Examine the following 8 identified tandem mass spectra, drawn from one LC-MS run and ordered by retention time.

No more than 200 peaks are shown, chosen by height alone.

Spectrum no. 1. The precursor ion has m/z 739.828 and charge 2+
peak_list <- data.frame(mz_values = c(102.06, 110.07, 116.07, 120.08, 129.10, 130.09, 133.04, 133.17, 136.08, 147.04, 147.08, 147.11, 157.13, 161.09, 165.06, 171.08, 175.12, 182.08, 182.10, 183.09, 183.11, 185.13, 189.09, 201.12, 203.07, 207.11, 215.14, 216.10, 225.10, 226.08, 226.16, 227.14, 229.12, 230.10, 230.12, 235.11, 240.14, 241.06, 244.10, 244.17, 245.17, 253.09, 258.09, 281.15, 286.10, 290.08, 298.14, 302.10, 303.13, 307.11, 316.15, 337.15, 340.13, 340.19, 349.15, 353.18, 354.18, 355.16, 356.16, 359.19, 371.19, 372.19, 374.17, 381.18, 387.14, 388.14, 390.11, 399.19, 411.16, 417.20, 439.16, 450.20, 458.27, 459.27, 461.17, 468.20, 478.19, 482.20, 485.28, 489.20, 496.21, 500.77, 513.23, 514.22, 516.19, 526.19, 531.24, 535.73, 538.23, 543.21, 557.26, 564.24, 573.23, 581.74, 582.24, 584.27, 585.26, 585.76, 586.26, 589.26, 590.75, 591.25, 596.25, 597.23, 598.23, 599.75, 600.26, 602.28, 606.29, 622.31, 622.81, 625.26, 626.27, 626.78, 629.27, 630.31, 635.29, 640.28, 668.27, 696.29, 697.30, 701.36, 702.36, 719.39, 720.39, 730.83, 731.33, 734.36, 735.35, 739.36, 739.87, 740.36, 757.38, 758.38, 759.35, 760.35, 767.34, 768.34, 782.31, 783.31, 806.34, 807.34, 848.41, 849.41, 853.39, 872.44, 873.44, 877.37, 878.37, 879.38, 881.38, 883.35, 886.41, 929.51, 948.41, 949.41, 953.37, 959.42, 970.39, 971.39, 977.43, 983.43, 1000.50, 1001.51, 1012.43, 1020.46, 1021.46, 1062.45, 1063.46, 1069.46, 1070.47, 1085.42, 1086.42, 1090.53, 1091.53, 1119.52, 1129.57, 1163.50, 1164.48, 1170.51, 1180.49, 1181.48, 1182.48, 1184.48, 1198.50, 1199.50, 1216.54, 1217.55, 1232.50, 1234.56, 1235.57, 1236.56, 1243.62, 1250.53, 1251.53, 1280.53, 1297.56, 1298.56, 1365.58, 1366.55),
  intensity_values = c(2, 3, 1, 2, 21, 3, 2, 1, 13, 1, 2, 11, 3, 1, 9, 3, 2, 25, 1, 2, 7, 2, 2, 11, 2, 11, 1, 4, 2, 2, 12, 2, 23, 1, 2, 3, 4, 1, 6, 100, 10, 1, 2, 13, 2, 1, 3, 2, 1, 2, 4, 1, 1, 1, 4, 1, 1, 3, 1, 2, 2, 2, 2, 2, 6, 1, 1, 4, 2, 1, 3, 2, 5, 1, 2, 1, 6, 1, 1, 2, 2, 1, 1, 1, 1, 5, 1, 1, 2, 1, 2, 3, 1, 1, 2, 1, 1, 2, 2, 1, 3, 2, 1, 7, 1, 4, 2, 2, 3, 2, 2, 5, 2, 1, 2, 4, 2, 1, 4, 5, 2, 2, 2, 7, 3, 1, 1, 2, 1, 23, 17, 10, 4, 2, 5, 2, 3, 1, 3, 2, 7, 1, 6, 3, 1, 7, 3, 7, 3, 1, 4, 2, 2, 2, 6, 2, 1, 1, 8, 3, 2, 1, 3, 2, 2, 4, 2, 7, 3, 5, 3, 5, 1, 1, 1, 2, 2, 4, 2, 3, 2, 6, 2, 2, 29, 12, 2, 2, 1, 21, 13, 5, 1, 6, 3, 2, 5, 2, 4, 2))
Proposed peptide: LDSTNAASHDGEVY, 99%
Explained intensity: 31%
Precursor neutral mass: 1477.641 Da
Peak annotations: immonium E (102.06), immonium H (110.07), immonium Y (136.08), y1 (182.08), y1 iso1 (183.09), a2 (201.12), b2 (229.12), b2 iso1 (230.12), y2 (281.15), b3-H2O (298.14), internal DGE (302.10), internal STN (303.13), b3 (316.15), internal SHD (340.13), internal STNA (374.17), b4-H2O (399.19), internal ASHD (411.16), b4 (417.20), internal HDGE (439.16), b5-H2O (513.23), b5-NH3 (514.22), b5 (531.24), y5 (582.24), b6-H2O (584.27), b6-NH3 (585.26), b12-H2O++ (590.75), b12-H2O++ iso1 (591.25), b12++ (599.75), b12++ iso1 (600.26), b6 (602.28), b13-H2O++ (640.28), y7 (806.34), y7 iso1 (807.34), y8 (877.37), y8 iso1 (878.37), y8 iso2 (879.38), y9 (948.41), b10 (1012.43), y10 (1062.45), y10 iso1 (1063.46), b11 (1069.46), b11 iso1 (1070.47), y11 (1163.50), a12 (1170.51), b12-H2O (1180.49), b12-NH3 (1181.48), b12-NH3 iso1 (1182.48), b12 (1198.50), b12 iso1 (1199.50), y12 (1250.53), y12 iso1 (1251.53), b13 (1297.56), b13 iso1 (1298.56)

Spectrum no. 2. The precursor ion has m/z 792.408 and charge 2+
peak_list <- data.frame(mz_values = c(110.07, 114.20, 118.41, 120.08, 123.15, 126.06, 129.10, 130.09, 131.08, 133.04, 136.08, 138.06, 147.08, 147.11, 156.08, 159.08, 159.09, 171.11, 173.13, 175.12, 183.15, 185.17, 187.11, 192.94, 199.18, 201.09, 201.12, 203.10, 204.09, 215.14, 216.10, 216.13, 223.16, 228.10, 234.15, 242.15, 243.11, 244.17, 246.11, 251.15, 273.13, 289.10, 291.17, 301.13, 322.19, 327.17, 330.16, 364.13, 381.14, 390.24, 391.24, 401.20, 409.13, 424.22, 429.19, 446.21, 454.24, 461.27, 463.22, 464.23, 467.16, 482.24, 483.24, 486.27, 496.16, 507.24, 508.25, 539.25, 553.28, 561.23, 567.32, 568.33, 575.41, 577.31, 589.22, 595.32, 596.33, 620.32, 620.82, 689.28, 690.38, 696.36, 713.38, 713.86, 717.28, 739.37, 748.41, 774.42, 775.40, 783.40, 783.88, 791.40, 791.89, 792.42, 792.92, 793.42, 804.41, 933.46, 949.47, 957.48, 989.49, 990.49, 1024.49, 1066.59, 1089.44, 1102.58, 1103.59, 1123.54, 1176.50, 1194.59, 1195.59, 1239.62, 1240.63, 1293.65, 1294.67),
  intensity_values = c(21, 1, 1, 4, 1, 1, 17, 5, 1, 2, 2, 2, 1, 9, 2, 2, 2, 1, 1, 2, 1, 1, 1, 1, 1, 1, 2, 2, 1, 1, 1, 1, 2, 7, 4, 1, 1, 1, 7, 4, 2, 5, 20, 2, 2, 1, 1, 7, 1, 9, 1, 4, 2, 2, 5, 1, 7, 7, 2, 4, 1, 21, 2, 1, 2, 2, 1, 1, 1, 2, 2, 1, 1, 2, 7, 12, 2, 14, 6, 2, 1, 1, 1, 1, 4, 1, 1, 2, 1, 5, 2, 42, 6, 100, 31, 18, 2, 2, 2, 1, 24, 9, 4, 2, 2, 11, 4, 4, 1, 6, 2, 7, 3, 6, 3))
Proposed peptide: SASVHIGQDEVAVGSK, 99%
Explained intensity: 44%
Protein: Actin-interacting protein 1 (NEMVEDRAFT_v1g164461, A7RZB4)
Precursor neutral mass: 1582.801 Da
Peak annotations: immonium H (110.07), y1-H2O (129.10), y1-NH3 (130.09), a2 (131.08), y1 (147.11), b2 (159.08), internal IG (171.11), internal SV (187.11), y2-H2O (216.13), internal HI-CO (223.16), b3-H2O (228.10), y2 (234.15), b3 (246.11), internal HI (251.15), y3 (291.17), b4-H2O (327.17), y4 (390.24), y4 iso1 (391.24), a5 (454.24), y5 (461.27), b5-H2O (464.23), b5 (482.24), b5 iso1 (483.24), b11-H2O++ (553.28), b6-H2O (577.31), b6 (595.32), b6 iso1 (596.33), y12++ (620.32), y12++ iso1 (620.82), y14++ (713.38), parent-H2O++ (783.40), y8 (804.41), y10 (989.49), y10 iso1 (990.49), y11 (1102.58), y11 iso1 (1103.59), b11 (1123.54), b12 (1194.59), b12 iso1 (1195.59), b13 (1293.65)

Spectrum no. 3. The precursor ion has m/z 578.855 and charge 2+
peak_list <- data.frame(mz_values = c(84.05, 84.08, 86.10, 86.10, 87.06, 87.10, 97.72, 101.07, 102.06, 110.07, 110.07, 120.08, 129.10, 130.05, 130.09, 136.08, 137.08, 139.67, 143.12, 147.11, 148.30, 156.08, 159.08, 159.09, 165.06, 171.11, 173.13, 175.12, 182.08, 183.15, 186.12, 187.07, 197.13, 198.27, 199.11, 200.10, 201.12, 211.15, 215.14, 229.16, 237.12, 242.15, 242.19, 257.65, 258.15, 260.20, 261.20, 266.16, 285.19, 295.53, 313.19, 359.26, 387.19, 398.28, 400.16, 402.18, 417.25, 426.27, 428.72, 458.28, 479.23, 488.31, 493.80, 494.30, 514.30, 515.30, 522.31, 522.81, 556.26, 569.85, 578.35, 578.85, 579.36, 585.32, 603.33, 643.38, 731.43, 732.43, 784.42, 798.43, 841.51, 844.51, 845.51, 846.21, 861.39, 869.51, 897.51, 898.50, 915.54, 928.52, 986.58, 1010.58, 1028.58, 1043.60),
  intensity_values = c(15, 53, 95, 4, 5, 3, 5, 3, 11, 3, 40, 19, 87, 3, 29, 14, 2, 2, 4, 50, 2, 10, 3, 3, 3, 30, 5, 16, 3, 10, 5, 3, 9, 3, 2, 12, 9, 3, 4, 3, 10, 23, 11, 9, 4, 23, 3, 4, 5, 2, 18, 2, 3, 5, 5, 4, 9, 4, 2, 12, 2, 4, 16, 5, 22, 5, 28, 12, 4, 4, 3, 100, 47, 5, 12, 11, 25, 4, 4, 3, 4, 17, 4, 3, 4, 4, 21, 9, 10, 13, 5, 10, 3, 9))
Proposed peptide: LGAALKDEVLK, 99%
Explained intensity: 71%
Protein: Small ribosomal subunit protein uS5 (NEMVEDRAFT_v1g178799, A7RJJ7)
Precursor neutral mass: 1155.695 Da
Peak annotations: immonium E-H2O (84.05), immonium K-NH3 (84.08), immonium L/I (86.10), immonium L/I iso1 (87.10), immonium E (102.06), y1-H2O (129.10), y1-NH3 (130.09), a2 (143.12), y1 (147.11), b2 (171.11), internal GAA (200.10), b3 (242.15), y2-H2O (242.19), y2 (260.20), y2 iso1 (261.20), a4 (285.19), b4 (313.19), y3 (359.26), a5 (398.28), b5 (426.27), y8++ (458.28), y4 (488.31), y9++ (493.80), y9++ iso1 (494.30), y10++ (522.31), y10++ iso1 (522.81), parent-H2O++ (569.85), parent++ (578.85), parent++ iso1 (579.36), y5-H2O (585.32), y5 (603.33), y6 (731.43), y6 iso1 (732.43), b8 (798.43), y7 (844.51), y7 iso1 (845.51), a9 (869.51), b9 (897.51), y8 (915.54), y9 (986.58), b10 (1010.58), y10 (1043.60)

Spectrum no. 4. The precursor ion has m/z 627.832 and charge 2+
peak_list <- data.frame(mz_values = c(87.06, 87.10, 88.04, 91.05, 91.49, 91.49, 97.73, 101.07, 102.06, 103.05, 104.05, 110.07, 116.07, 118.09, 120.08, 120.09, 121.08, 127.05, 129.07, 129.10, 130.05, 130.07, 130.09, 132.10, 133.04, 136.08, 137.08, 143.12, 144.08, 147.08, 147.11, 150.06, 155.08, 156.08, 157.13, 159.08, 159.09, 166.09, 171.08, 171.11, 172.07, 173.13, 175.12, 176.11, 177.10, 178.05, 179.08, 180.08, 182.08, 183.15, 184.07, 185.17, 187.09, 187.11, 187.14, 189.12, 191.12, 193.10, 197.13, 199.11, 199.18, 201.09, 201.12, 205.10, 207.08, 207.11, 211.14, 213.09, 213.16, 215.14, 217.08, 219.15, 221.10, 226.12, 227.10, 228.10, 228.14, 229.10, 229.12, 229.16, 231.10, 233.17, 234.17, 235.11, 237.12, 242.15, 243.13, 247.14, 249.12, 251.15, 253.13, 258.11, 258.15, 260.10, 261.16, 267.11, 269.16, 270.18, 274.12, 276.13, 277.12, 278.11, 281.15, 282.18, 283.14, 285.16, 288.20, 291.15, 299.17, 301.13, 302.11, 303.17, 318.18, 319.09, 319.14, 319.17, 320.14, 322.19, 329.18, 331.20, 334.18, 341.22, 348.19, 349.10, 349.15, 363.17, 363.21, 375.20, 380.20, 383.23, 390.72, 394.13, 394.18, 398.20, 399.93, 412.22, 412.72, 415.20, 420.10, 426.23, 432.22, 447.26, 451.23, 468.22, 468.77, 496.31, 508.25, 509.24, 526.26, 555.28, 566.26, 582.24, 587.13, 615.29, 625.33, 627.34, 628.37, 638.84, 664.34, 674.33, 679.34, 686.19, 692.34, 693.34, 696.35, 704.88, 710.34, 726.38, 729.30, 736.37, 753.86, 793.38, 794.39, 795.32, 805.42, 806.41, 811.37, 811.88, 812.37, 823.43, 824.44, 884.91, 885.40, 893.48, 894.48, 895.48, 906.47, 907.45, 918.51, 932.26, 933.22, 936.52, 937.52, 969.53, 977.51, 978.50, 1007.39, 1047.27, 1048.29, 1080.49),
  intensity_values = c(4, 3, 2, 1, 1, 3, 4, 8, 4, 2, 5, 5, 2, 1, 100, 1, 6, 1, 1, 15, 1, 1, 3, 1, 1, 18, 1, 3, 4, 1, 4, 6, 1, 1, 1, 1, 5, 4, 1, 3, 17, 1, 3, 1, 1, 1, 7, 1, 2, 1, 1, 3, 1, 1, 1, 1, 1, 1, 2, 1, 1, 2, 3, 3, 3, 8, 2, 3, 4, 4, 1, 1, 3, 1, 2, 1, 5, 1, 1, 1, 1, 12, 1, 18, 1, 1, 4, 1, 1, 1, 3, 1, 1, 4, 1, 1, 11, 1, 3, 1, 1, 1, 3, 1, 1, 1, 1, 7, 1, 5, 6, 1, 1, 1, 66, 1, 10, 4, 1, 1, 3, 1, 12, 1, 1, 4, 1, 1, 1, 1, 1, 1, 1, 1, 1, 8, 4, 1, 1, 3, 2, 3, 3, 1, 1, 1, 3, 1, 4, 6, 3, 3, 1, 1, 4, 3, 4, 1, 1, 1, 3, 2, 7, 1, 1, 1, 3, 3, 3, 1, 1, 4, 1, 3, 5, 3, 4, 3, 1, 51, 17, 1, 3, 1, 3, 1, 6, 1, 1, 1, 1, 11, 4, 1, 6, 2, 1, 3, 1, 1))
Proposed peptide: NGFLPTVQEHL, 99%
Explained intensity: 56%
Protein: Myotrophin (NEMVEDRAFT_v1g236771, A7RZ60)
Precursor neutral mass: 1253.649 Da
Peak annotations: a1 (87.06), immonium Q (101.07), immonium E (102.06), immonium H (110.07), immonium F (120.08), immonium F iso1 (121.08), y1 (132.10), a2 (144.08), internal PT-CO (171.11), b2 (172.07), internal TV-CO (173.13), internal GF-CO (177.10), internal LP-CO (183.15), internal PT (199.11), internal TV (201.12), internal GF (205.10), internal LP (211.14), internal VQ (228.14), internal FL-CO (233.17), internal FL-CO iso1 (234.17), y2-H2O (251.15), internal QE (258.11), internal FL (261.16), internal EH (267.11), y2 (269.16), a3 (291.15), b3-H2O (301.13), b3-NH3 (302.11), internal GFL (318.18), b3 (319.14), b3 iso1 (320.14), internal TVQ (329.18), y3-H2O (380.20), y3 (398.20), y7++ (412.22), y7++ iso1 (412.72), b4-NH3 (415.20), internal PTVQ (426.23), b4 (432.22), y8++ (468.77), y4-H2O (508.25), y4-NH3 (509.24), y4 (526.26), internal PTVQE (555.28), y5 (625.33), internal PTVQEH (692.34), internal PTVQEH iso1 (693.34), y6 (726.38), y7-H2O (805.42), y7-NH3 (806.41), y7 (823.43), y7 iso1 (824.44), y8-H2O (918.51), y8 (936.52), y8 iso1 (937.52)

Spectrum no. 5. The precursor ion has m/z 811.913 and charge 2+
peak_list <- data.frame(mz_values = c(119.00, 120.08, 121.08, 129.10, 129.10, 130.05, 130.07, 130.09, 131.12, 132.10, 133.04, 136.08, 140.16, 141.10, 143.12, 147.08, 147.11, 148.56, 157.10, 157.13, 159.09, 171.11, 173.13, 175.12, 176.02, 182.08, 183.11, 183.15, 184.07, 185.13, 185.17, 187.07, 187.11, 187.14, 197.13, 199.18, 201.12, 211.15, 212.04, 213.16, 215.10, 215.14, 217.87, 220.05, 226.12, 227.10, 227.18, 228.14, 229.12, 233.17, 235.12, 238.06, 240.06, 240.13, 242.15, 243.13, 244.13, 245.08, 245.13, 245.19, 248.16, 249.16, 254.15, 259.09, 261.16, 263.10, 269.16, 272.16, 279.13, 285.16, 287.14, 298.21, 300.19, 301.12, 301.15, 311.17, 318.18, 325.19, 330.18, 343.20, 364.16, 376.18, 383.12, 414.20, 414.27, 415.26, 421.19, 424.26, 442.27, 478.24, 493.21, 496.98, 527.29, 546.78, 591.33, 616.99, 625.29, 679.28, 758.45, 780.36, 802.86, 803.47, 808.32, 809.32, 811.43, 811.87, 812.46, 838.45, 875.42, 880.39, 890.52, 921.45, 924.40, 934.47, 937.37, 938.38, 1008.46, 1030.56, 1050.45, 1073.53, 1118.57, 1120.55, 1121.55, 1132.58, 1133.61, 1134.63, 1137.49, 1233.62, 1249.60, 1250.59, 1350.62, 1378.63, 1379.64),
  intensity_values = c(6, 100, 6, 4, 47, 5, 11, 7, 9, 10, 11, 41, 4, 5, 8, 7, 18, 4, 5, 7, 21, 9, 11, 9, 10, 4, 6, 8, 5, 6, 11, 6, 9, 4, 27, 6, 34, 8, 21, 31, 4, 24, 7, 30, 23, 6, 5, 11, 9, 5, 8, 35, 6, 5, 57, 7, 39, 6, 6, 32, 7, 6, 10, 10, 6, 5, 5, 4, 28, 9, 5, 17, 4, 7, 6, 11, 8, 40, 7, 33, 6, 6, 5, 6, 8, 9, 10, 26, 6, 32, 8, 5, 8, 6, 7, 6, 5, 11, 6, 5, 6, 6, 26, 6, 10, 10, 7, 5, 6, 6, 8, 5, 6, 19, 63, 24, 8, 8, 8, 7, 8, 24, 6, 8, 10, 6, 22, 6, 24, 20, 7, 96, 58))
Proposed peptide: AGITVPHEEWEEIL, 99%
Explained intensity: 27%
Protein: UspA domain-containing protein (NEMVEDRAFT_v1g242155, A7S1B4)
Precursor neutral mass: 1621.811 Da
Peak annotations: y1 (132.10), immonium W (159.09), y2-H2O (227.18), b3 (242.15), y2 (245.19), internal GIT-H2O (254.15), internal GIT (272.16), b4-H2O (325.19), b4 (343.20), internal PHE (364.16), b5-H2O (424.26), b5 (442.27), internal PHEE (493.21), b11++ (625.29), b9 (934.47), b10 (1120.55), b10 iso1 (1121.55), b11 (1249.60), b12 (1378.63), b12 iso1 (1379.64)

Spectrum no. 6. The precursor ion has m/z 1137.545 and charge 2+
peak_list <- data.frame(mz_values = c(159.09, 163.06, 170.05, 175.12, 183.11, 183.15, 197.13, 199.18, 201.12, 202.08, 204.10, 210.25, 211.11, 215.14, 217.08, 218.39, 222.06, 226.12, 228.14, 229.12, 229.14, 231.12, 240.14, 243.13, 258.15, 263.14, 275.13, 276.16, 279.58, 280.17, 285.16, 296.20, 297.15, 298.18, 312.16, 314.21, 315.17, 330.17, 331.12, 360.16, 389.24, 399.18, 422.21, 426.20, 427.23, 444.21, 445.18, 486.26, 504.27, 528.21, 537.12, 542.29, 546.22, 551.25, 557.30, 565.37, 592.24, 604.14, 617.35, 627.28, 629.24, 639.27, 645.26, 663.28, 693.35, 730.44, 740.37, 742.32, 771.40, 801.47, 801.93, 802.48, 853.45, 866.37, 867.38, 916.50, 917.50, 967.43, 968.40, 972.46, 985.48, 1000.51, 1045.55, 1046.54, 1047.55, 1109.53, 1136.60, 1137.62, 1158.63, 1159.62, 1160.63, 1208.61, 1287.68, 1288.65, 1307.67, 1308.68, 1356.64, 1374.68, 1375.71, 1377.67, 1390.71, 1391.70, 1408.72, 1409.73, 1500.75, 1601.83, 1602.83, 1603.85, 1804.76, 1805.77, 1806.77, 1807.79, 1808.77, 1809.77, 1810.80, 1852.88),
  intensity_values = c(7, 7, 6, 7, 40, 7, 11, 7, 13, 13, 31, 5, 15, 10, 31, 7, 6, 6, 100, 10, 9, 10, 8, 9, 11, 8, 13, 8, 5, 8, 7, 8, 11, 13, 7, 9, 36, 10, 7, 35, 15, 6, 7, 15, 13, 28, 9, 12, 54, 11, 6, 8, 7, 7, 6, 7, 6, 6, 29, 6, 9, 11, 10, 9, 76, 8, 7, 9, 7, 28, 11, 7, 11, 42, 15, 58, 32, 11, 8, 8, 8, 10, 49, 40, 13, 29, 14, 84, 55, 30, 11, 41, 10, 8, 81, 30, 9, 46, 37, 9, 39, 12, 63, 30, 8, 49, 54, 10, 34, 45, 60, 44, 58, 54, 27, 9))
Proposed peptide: MVEVLAEEAHVVTPMSEFAGQ, 99%
Explained intensity: 23%
Protein: Vitellogenin (NEMVEDRAFT_v1g205229, A7S177)
Precursor neutral mass: 2273.075 Da
Peak annotations: y2 (204.10), b2 (231.12), y3 (275.13), internal VTP-H2O (280.17), internal VTP (298.18), b3 (360.16), y4 (422.21), internal PMSE (445.18), y5 (551.25), internal PMSEFA (663.28), y8 (866.37), y8 iso1 (867.38), y9 (967.43), b9 (972.46), b10 (1109.53), b11 (1208.61), b12 (1307.67), b12 iso1 (1308.68), y13-NH3 (1356.64), b13-H2O (1390.71), b13-H2O iso1 (1391.70), b13 (1408.72), b13 iso1 (1409.73), b17 (1852.88)

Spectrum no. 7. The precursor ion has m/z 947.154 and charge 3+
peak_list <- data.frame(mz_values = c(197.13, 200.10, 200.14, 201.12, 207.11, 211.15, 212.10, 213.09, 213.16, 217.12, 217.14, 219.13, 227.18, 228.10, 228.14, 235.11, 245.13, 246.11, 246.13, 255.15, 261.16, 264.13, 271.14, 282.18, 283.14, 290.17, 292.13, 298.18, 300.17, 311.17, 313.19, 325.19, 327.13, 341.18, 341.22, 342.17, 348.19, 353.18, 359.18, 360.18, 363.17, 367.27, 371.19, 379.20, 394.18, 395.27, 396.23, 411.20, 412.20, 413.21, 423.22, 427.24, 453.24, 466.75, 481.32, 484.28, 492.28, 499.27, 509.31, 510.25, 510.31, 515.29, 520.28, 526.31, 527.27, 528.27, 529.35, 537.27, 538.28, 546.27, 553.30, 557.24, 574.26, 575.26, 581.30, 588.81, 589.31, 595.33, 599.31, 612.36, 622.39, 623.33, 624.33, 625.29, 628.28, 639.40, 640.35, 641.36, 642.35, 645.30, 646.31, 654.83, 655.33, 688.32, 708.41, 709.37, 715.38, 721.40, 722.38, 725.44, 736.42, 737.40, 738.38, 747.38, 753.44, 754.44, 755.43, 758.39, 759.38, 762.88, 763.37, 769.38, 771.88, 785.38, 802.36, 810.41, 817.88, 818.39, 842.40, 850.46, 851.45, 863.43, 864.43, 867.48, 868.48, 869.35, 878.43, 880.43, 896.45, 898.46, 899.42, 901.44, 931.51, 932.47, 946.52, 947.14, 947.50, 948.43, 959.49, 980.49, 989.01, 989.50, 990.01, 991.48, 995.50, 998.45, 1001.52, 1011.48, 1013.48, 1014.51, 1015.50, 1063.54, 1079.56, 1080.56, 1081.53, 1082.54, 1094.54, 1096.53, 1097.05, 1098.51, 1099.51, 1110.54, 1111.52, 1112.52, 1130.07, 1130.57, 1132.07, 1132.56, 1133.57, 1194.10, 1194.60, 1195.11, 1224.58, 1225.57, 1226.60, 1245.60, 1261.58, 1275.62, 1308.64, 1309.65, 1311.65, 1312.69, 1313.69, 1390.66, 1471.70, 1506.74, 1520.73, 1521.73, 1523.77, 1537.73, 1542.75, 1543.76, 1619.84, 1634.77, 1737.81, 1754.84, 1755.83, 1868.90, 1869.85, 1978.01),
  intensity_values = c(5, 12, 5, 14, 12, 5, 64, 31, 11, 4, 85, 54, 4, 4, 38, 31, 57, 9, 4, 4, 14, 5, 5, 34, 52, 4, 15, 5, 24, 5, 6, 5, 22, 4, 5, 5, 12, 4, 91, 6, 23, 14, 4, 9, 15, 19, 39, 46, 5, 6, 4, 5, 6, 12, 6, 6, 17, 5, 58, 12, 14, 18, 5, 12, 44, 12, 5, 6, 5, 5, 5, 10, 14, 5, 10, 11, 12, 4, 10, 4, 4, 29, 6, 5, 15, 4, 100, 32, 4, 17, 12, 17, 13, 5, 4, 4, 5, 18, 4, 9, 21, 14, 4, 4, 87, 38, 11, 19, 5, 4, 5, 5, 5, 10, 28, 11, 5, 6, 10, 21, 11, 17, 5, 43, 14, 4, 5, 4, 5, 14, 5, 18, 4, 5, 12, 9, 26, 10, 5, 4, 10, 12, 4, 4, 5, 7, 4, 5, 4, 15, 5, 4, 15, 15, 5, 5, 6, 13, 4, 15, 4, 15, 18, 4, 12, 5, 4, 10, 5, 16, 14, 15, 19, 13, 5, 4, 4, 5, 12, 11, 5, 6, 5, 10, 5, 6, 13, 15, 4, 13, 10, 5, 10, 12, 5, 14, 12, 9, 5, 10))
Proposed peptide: MINPALINPDPLSDEDKLPNAQYAIS, 90%
Explained intensity: 50%
Precursor neutral mass: 2838.440 Da
Peak annotations: y2-H2O (201.12), a2 (217.14), y2 (219.13), b2 (245.13), b2 iso1 (246.13), internal PAL (282.18), internal NPA (283.14), y3 (290.17), internal PLS (298.18), internal INP (325.19), internal NPD (327.13), internal LIN (341.22), internal YAI (348.19), b3 (359.18), b3 iso1 (360.18), internal AQY (363.17), internal PALI (395.27), internal INPA (396.23), internal PNAQ (411.20), internal PNAQ iso1 (412.20), internal DPLS (413.21), internal PDPL (423.22), y4 (453.24), a5 (499.27), internal PALIN (509.31), b5-NH3 (510.25), internal PALIN iso1 (510.31), b5 (527.27), b5 iso1 (528.27), internal PNAQY (574.26), y5 (581.30), a6 (612.36), b6-NH3 (623.33), b6-NH3 iso1 (624.33), internal PDPLSD (625.29), b6 (640.35), b6 iso1 (641.36), internal PNAQYA (645.30), internal PNAQYA iso1 (646.31), a7 (725.44), b7 (753.44), b7 iso1 (754.44), b8-NH3 (850.46), y8 (863.43), y8 iso1 (864.43), b8 (867.48), b8 iso1 (868.48), b17++ (932.47), parent+++ (947.14), y9-NH3 (959.49), b18-NH3++ (980.49), b18++ (989.01), b10 (1079.56), b10 iso1 (1080.56), b21++ (1130.07), b21++ iso1 (1130.57), b22++ (1194.10), b22++ iso1 (1194.60), b22++ iso2 (1195.11), b23++ (1275.62)

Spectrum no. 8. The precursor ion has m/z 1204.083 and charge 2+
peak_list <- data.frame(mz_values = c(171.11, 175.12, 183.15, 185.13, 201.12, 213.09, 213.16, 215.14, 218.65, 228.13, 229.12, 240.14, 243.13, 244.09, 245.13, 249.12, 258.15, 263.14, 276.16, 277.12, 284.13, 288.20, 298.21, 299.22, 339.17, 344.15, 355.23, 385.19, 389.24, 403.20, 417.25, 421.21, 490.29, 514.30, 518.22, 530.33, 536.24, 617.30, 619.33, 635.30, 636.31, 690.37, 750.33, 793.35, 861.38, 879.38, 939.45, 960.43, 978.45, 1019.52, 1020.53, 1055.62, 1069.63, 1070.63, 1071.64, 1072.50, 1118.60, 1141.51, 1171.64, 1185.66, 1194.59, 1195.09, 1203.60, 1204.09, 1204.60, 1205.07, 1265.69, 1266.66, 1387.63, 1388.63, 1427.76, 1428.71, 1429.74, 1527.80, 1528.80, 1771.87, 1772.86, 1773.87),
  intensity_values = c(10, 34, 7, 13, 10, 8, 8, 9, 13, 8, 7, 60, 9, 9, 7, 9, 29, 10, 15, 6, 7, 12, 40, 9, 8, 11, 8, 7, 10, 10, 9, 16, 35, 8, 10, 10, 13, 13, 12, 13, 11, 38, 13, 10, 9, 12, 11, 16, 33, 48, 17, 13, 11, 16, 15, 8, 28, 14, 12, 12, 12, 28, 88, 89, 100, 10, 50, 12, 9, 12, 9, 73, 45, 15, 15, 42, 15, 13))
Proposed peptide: EKYDVDEVYFVSEIAETLEK isolated at M+1, 90%
Explained intensity: 50%
Protein: Xaa-Pro dipeptidase (NEMVEDRAFT_v1g236342, A7RHF5)
Precursor neutral mass: 2406.151 Da (M+1 peak)
Peak annotations: internal IA (185.13), internal EV-CO (201.12), internal TL (215.14), internal EV (229.12), b2-H2O (240.14), internal EI (243.13), b2 (258.15), internal VY (263.14), y2 (276.16), internal VDE (344.15), y3 (389.24), b3-H2O (403.20), b3 (421.21), y4 (490.29), b4-H2O (518.22), b4 (536.24), b5-H2O (617.30), y5 (619.33), b5 (635.30), b5 iso1 (636.31), y6 (690.37), b6 (750.33), b13-H2O++ (793.35), b7-H2O (861.38), b7 (879.38), b8-H2O (960.43), b8 (978.45), y9 (1019.52), y9 iso1 (1020.53), y10 (1118.60), b9 (1141.51), parent-H2O++ (1194.59), parent-NH3++ (1195.09), b11 (1387.63), b11 iso1 (1388.63), y12 (1428.71), y13 (1527.80), y13 iso1 (1528.80), y15 (1771.87)

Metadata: The sample was obtained from Nematostella vectensis. Three female polyps per tube frozen in liquid nitrogen, lysed in 8 M urea/400 mM ammonium bicarbonate, centrifuged, BCA assay; 10 µg protein analysed by LC-MS/MS on Q Exactive Plus, label-free quantification, technical triplicates. Conditions of this sample: material: whole polyps (3 females pooled); strain: North Carolina population; treatment: control (20 °C, normal conditions). Proteolysis: trypsin. Precursors were fragmented using HCD.